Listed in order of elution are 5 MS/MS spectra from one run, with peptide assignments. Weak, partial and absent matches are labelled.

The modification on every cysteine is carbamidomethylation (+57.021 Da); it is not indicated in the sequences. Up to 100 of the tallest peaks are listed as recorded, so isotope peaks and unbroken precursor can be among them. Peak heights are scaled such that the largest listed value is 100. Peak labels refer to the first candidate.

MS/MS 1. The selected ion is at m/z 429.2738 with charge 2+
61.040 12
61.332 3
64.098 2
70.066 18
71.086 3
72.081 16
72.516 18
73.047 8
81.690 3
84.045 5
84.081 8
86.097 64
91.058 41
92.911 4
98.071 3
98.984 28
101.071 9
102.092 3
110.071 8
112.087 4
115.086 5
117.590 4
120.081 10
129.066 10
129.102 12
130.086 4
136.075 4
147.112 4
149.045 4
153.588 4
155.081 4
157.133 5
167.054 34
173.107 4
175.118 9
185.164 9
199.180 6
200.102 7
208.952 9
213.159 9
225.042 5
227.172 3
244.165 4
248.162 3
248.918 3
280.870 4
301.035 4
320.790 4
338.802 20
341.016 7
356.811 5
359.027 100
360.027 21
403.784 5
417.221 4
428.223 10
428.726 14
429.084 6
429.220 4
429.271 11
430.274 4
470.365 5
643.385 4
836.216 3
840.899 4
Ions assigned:
mz,ion
147.11,y1+ +K
248.16,y2+ +T
129.07,b2+ +AG
200.10,b3+ +A
129.10,y1-H2O+
130.09,y1-NH3+
101.07,a2+
84.08,immonium K-NH3
86.10,immonium L/I
Rank 1: AGAALLLTK
Confidence in the match: 30%
Other contenders: other (70%)

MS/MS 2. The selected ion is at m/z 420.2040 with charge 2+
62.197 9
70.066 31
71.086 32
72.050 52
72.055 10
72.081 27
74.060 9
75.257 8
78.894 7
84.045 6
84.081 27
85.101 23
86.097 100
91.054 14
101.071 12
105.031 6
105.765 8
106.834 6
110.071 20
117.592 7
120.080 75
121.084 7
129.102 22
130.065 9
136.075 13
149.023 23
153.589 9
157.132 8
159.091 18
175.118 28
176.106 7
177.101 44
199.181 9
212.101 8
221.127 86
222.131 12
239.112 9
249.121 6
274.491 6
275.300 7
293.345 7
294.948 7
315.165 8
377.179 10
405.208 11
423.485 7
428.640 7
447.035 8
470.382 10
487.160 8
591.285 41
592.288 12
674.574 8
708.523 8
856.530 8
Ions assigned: no assignments
Rank 1: no peptide assigned

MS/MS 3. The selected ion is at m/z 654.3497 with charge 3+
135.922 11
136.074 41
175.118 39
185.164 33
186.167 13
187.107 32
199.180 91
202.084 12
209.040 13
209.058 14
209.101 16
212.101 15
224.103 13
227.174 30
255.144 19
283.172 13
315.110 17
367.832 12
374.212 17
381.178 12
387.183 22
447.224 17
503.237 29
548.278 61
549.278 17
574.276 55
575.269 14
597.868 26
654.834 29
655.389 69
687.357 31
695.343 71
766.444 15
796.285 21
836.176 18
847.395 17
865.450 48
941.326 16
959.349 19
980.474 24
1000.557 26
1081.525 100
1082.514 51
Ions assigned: no assignments
Rank 1: not identified

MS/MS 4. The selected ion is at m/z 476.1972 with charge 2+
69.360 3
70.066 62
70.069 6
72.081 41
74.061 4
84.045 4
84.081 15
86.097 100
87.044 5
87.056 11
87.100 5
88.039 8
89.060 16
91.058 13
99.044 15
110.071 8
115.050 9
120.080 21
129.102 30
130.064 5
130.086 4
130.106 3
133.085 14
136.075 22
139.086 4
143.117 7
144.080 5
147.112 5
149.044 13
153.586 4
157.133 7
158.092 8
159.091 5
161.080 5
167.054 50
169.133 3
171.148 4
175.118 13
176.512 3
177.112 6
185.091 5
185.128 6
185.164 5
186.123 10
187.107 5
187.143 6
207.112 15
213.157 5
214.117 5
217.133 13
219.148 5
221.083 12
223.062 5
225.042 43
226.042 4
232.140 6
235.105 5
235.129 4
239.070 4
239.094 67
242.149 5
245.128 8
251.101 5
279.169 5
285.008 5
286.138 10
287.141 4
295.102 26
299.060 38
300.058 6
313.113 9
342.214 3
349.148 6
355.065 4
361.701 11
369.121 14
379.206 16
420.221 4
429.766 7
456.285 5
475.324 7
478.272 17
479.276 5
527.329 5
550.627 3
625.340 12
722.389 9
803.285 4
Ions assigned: no assignments
Rank 1: not identified

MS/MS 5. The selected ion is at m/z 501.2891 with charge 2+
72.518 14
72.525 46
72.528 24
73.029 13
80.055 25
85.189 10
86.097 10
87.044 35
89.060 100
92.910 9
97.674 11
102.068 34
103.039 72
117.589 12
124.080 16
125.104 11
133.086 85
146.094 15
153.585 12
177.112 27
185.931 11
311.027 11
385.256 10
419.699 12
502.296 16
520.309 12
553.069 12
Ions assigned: no assignments
Rank 1: unknown

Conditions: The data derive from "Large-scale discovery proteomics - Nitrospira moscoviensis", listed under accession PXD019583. The sample is from Nitrospira moscoviensis. Experimental condition: run type: fraction series; strain: M-1; genome: NZ_CP011801.1; material: cells; medium: NOB mineral salts medium with nitrite; setting: membrane bioreactor, steady state; extract: soluble protein fraction, high pH reversed-phase fractionated; fraction: high pH fraction 5. For digestion, trypsin was used. Analysis was carried out on Q Exactive.